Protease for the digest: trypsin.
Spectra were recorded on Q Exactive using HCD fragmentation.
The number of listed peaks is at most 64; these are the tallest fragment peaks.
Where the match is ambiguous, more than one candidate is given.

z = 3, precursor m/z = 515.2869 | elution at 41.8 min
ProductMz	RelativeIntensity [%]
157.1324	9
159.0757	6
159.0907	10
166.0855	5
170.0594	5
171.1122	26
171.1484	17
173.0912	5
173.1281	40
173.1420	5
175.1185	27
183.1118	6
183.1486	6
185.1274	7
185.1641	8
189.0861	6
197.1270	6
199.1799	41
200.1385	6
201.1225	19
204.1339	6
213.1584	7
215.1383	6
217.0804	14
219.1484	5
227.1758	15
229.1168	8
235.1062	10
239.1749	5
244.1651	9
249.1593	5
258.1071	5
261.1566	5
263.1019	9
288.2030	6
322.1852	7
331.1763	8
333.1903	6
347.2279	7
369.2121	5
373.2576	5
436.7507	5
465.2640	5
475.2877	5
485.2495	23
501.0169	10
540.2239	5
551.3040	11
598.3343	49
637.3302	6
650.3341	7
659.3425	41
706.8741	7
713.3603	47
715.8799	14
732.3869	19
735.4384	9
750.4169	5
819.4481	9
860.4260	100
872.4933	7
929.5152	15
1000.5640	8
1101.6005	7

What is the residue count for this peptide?
14 residues.

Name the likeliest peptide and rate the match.
ILSETAGHFLQSLK, 99%

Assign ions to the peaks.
{"a2": 199.1799, "b2": 227.1758, "y3": 347.2279, "y7²⁺": 436.7507, "y8²⁺": 465.2640, "y4": 475.2877, "y10²⁺": 551.3040, "y12-H2O²⁺": 650.3341, "y12²⁺": 659.3425, "y13-H2O²⁺": 706.8741, "y13²⁺": 715.8799, "y6": 735.4384, "y7": 872.4933, "y8": 929.5152, "y9": 1000.5640, "y10": 1101.6005}
Apparently also in the isolation window: AVFDLYFR (2+), giving b2 171.1122, y1 175.1185, y2 322.1852, y3 485.2495, y4 598.3343, y5 713.3603, y6 860.4260